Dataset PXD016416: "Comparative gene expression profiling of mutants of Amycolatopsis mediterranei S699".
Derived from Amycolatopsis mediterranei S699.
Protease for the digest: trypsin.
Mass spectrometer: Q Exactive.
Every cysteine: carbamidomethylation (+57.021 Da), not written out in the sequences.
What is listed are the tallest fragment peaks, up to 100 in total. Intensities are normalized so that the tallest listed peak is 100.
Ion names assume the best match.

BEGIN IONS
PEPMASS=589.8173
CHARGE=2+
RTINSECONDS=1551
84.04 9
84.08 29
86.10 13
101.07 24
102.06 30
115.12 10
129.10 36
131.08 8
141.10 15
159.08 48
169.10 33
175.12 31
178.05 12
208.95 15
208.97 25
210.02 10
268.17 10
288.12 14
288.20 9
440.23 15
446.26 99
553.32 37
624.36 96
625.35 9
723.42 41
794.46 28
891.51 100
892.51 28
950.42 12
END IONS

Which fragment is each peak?
immonium E-H2O	84.04
immonium L/I	86.10
immonium Q	101.07
immonium E	102.06
a2	131.08
PA-CO internal	141.10
b2	159.08
PA internal	169.10
y1	175.12
PAV internal	268.17
b3	288.12
y3	440.23
y8(2+)	446.26
y4	553.32
y5	624.36
y6	723.42
y7	794.46
y8	891.51

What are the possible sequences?
TGEPAVAIHQR (firm, 99%)